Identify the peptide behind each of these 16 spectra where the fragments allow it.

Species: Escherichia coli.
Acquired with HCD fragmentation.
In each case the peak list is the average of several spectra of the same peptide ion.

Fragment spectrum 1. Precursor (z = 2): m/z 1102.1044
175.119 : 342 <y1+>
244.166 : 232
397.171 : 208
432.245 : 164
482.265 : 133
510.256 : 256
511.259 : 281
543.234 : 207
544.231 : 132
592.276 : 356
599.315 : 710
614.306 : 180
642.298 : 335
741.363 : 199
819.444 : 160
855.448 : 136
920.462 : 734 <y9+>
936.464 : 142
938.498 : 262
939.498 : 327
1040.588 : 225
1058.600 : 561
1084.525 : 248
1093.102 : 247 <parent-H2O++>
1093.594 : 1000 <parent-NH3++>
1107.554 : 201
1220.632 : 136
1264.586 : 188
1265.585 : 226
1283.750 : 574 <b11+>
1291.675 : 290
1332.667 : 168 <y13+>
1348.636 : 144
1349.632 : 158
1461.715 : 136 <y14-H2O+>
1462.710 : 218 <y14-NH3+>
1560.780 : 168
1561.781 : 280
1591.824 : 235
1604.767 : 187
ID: RKVLNIFPSIDTGVC(cam)AASVR
Conf.: high
Other contenders: n/a
Elemental formula: C96H163N29O28S; Explained intensity: 31%; Stretches of unproven order: R1-F7, P8-D11, T12-V19

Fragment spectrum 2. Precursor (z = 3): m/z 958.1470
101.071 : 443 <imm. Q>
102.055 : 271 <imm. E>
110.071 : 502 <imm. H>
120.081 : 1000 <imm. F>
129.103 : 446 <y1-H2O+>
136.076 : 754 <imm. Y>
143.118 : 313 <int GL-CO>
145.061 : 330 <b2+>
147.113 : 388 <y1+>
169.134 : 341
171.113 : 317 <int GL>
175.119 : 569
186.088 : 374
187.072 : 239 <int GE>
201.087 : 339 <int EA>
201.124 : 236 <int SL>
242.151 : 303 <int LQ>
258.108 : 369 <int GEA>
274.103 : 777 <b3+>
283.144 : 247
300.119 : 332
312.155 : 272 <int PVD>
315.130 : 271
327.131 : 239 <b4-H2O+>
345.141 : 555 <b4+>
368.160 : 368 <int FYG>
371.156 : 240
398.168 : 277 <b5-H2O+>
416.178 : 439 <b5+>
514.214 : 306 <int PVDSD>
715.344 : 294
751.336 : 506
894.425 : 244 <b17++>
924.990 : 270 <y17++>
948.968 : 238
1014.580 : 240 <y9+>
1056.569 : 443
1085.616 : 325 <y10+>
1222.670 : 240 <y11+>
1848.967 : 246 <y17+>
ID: SGEAAFYGLQPVDSDLHAFAAHQSLLK
Conf.: high
Other contenders: n/a
Elemental formula: C130H194N34O40; Explained intensity: 74%; Stretches of unproven order: S1-G2, F6-Q10, P11-L16, F19-L26

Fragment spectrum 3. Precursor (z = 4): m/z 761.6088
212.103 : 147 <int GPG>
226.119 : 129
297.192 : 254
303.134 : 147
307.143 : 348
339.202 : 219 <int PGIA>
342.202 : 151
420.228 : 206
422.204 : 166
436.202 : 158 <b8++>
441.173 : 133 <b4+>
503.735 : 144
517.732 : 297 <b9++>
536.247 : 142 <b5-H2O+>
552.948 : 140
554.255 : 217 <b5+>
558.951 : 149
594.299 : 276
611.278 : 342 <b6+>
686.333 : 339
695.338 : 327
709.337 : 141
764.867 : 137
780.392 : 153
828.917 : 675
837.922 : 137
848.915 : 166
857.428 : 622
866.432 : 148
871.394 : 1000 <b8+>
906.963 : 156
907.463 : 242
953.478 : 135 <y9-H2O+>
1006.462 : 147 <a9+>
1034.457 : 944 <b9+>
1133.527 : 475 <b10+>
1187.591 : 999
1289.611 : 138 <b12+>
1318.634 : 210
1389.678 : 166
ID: SHDTIGPYYVVGPGIAMPH(ph)ARPEEGANK
Conf.: high
Other contenders: n/a
Elemental formula: C131H200N37O43PS; Explained intensity: 40%; Stretches of unproven order: S1-T4, P7-Y8, V11-G12, P13-K28

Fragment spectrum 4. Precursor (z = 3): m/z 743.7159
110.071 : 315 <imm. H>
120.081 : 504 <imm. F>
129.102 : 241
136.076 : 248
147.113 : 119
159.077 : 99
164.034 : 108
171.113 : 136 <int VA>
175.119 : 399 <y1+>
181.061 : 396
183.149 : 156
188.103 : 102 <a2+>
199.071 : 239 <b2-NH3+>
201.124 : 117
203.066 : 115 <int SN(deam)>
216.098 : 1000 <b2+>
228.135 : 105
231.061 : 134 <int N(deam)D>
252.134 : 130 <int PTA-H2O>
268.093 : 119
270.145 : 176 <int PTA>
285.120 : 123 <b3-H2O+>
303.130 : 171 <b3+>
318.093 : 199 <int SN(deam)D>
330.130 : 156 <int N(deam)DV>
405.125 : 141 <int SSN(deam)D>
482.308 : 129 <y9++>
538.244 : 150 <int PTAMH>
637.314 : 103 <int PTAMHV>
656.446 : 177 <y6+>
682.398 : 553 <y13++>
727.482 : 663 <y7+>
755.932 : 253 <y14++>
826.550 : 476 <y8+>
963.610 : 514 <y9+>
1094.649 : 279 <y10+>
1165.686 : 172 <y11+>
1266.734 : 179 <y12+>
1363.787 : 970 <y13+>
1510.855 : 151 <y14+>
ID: SQSSN(deam)DVFPTAMHVAALLALR
Conf.: very high
Other contenders: n/a
Elemental formula: C97H157N27O31S; Explained intensity: 84%; Stretches of unproven order: S1-Q2, S4-V7, A16-L20

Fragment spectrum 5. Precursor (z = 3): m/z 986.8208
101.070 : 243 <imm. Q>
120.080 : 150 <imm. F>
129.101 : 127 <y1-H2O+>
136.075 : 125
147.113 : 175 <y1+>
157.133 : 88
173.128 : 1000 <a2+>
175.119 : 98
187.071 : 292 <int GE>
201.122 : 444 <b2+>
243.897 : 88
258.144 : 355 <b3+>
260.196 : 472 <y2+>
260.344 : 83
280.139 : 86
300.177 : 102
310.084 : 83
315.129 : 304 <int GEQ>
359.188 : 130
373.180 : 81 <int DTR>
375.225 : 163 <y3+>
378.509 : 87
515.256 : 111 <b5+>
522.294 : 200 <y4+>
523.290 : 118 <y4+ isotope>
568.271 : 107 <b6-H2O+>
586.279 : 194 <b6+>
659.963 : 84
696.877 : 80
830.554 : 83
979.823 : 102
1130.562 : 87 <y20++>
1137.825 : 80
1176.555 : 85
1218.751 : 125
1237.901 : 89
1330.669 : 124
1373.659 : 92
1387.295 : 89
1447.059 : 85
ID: SLGEQALGAFEDTRINGDTFNSIFDIK
Conf.: high
Other contenders: n/a
Elemental formula: C130H200N34O45; Explained intensity: 69%; Stretches of unproven order: S1-L2, E4-Q5, G8-I23

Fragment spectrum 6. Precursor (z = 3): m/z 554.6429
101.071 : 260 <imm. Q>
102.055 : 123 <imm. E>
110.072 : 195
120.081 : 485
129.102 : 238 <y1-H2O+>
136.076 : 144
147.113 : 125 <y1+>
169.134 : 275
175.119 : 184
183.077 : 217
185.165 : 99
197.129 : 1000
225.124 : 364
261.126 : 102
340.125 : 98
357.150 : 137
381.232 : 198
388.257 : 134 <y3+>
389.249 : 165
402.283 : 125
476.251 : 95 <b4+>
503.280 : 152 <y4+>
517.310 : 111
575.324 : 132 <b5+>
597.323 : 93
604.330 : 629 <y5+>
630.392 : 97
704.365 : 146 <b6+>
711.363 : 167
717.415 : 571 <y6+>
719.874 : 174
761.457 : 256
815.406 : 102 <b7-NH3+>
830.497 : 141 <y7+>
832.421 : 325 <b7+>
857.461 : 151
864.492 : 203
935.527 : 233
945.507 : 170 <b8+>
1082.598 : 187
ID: SKLM(ox)VEQILTDLQK
Conf.: very high
Other contenders: n/a
Elemental formula: C72H128N18O24S; Explained intensity: 38%; Stretches of unproven order: S1-M4, L12-Q13

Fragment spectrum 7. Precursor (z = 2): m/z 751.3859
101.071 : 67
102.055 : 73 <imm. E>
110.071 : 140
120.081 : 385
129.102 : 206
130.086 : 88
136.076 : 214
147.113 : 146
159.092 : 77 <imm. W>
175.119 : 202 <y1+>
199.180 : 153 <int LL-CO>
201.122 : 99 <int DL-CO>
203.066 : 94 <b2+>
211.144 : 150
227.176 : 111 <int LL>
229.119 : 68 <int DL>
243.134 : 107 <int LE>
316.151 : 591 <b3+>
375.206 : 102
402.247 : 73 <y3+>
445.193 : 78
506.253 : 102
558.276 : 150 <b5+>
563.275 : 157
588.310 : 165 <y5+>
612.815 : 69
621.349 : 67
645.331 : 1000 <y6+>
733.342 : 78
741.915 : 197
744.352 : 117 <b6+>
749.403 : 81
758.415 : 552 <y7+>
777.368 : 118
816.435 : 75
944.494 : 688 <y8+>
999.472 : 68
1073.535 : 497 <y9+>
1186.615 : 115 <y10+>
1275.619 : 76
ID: SDLLEWIGGENLR
Conf.: very high
Other contenders: n/a
Elemental formula: C66H104N18O22; Explained intensity: 65%; Stretches of unproven order: S1-D2, G9-E10, N11-L12

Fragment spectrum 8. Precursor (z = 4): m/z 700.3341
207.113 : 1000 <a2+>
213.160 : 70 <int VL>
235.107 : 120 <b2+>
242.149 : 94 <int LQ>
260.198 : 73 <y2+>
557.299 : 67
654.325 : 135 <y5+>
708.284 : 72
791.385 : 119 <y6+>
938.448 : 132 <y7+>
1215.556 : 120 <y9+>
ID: SFGNFHHDVTTVLQNYFHYC(cam)ALK
Conf.: high
Other contenders: n/a
Elemental formula: C129H180N34O35S; Explained intensity: 93%; Stretches of unproven order: S1-F2, G3-Q14, N15-Y16, Y19-A21, L22-K23

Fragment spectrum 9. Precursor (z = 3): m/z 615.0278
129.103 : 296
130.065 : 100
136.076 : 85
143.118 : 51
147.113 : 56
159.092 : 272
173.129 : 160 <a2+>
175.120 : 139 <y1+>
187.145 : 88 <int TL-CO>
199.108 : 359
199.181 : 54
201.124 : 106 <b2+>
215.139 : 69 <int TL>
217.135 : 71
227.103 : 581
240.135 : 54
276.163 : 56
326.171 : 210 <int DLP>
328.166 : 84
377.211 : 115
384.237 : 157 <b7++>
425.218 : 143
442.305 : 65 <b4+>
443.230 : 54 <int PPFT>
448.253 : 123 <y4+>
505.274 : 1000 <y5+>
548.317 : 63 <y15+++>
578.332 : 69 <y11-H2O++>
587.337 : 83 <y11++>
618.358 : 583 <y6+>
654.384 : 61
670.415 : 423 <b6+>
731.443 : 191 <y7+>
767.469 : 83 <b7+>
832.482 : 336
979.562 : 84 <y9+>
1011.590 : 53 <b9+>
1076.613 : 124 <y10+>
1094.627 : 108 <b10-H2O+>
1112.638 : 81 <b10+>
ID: SIKIDLPPFTLIGATTR
Conf.: very high
Other contenders: n/a
Elemental formula: C85H143N21O24; Explained intensity: 60%; Stretches of unproven order: S1-I2, K3-I4, D5-L6, A14-T16

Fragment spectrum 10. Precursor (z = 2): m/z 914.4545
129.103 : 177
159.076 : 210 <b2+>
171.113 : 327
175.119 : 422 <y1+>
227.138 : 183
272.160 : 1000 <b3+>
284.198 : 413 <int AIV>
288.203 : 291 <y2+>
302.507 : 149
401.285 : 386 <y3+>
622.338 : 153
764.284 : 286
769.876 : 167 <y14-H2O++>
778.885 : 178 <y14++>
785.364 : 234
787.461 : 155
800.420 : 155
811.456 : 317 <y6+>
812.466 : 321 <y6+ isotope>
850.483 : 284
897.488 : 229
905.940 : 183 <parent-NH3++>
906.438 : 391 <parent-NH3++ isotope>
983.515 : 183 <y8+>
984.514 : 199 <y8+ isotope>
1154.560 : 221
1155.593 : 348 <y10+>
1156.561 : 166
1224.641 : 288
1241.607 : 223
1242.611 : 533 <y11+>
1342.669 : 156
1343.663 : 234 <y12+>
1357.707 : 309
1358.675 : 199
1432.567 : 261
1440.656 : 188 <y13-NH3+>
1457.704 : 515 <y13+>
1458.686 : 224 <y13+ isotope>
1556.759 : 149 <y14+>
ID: SAIVNTSGN(deam)GDC(cam)HIILR
Conf.: moderate
Other contenders: SAIVN(deam)TSGNGDC(cam)HIILR [very low]
Positional isomers that this scan does not fully resolve.

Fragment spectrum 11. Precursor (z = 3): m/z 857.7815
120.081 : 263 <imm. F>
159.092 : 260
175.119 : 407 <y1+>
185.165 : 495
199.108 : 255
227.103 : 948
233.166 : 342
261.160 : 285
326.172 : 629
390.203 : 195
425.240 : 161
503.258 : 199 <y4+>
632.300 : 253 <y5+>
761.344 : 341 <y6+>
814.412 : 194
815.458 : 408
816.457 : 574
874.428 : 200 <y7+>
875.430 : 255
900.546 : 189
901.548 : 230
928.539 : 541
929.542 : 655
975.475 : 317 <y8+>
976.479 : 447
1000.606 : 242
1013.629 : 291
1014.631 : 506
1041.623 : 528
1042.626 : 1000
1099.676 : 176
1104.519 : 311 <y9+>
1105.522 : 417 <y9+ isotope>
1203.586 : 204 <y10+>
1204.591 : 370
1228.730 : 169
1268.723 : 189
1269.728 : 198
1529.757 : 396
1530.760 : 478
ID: RN(deam)FDLLGLLPEVVETIEEQAER
Conf.: high
Other contenders: n/a
Elemental formula: C113H183N29O39; Explained intensity: 20%; Stretches of unproven order: R1-V12, Q19-E21

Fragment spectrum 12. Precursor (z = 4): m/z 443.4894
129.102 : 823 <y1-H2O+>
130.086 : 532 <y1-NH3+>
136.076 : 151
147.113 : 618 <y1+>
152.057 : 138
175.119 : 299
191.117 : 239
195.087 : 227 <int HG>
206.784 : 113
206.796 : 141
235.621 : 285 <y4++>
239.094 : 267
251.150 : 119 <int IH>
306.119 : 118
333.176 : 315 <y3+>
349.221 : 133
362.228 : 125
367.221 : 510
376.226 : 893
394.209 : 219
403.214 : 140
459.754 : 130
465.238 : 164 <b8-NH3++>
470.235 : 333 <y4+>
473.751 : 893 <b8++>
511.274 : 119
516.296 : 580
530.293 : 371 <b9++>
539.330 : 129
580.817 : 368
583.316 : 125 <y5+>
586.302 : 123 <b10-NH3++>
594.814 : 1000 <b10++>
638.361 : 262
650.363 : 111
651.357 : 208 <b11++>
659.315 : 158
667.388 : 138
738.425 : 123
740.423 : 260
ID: RVHRPEGNLEIHGEK
Conf.: high
Other contenders: n/a
Elemental formula: C75H123N27O23; Explained intensity: 51%; Stretches of unproven order: R1-N8, G13-E14

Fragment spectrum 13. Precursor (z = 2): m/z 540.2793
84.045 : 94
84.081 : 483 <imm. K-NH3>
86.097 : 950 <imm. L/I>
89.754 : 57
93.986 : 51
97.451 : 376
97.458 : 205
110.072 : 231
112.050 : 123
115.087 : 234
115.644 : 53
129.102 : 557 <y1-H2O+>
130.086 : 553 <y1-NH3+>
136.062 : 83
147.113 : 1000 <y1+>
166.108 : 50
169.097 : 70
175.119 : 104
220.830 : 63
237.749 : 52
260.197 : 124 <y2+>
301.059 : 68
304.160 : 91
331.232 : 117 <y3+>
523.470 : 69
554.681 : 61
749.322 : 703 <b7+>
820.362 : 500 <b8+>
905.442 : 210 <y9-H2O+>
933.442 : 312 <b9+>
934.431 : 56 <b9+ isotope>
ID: RTTGSMDALK
Conf.: high
Other contenders: n/a
Elemental formula: C43H78N14O16S; Explained intensity: 72%; Stretches of unproven order: R1-D7

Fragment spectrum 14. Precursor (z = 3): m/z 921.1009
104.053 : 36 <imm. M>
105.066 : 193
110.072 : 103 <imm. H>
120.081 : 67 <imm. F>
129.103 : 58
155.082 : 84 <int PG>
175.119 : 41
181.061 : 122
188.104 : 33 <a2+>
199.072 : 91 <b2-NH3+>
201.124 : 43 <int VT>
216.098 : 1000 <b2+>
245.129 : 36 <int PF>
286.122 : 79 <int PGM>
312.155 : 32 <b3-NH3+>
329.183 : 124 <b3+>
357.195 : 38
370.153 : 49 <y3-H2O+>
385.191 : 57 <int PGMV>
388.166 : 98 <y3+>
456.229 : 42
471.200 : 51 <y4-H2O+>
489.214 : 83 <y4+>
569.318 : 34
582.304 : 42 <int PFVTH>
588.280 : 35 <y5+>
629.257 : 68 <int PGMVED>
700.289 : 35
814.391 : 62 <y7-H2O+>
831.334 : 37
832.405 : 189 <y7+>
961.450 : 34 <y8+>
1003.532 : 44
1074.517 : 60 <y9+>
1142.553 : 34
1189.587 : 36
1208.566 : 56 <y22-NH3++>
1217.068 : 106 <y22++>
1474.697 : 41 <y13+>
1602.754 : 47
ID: SQLPGMVEDAMKGDIDLEPFVTHTM
Conf.: high
Other contenders: n/a
Elemental formula: C119H189N29O40S3; Explained intensity: 78%; Stretches of unproven order: S1-Q2, P4-K12, G13-D16, P19-F20, H23-M25

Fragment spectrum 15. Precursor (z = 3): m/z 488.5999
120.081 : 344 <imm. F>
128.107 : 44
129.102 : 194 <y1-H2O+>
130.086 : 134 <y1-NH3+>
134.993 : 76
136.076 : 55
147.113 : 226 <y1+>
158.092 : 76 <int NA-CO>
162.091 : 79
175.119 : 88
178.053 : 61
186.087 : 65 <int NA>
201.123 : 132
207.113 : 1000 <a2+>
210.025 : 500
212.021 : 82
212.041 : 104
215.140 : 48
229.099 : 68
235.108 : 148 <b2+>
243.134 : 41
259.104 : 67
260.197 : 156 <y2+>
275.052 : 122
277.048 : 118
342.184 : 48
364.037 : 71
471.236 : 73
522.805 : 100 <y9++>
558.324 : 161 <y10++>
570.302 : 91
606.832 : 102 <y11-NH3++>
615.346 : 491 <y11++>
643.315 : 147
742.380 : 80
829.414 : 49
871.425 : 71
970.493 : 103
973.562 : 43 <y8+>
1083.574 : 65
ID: SFNAATERVEVLK
Conf.: very high
Other contenders: n/a
Elemental formula: C64H106N18O21; Explained intensity: 57%; Stretches of unproven order: S1-F2, T6-V11

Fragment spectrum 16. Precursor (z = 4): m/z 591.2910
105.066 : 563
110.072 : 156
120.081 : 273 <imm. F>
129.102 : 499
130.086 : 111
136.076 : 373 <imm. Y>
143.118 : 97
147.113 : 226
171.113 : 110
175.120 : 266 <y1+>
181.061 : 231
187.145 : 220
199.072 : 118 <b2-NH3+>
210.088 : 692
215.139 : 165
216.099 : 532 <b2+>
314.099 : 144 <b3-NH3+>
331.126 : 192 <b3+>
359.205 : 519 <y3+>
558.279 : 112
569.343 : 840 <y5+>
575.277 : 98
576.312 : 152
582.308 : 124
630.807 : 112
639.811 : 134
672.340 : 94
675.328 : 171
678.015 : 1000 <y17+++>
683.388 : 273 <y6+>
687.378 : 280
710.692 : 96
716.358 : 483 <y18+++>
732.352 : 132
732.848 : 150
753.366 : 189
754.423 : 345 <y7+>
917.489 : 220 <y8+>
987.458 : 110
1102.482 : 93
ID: SQDPFQEREAEKYANPIPSR
Conf.: high
Other contenders: n/a
Elemental formula: C102H156N30O35; Explained intensity: 52%; Stretches of unproven order: S1-Q2, P4-K12, P16-I17, P18-S19